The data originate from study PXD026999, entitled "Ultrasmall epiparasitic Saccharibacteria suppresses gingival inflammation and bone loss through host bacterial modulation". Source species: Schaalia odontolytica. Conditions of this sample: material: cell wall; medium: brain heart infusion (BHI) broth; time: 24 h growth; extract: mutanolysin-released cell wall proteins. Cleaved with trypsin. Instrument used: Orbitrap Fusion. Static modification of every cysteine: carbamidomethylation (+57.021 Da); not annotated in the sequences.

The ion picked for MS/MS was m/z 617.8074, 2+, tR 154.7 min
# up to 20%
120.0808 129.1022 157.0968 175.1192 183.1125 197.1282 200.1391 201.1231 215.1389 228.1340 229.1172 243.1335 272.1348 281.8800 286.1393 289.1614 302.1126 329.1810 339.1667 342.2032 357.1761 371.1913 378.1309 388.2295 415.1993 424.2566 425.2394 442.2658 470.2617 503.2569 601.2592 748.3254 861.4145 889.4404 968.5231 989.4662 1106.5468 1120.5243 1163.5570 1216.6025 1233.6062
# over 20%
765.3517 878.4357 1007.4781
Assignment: AGVEIFDDVNR
Confidence: 0.99
Modified residues: none
Calculated mass: 1233.5990 Da
Error: +1.0 ppm
Backbone bonds with an ion: 8 of 10
Peptide ends: one end was not made by the enzyme
Peak identities: 175.1192 = y1, 289.1614 = y2, 388.2295 = y3, 503.2569 = y4, 765.3517 = y6, 878.4357 = y7, 1007.4781 = y8, 1106.5468 = y9, 228.1340 = b3, 357.1761 = b4, 470.2617 = b5, 272.1348 = y2-NH3, 601.2592 = y5-NH3, 748.3254 = y6-NH3, 861.4145 = y7-NH3, 989.4662 = y8-H2O, 339.1667 = b4-H2O, 200.1391 = a3, 329.1810 = a4, 442.2658 = a5, 129.1022 = int. GV-CO, 157.0968 = int. GV, 201.1231 = int. VE-CO, 215.1389 = int. EI-CO, 229.1172 = int. VE, 243.1335 = int. EI, 286.1393 = int. GVE, 342.2032 = int. VEI, 378.1309 = int. FDD, 120.0808 = imm F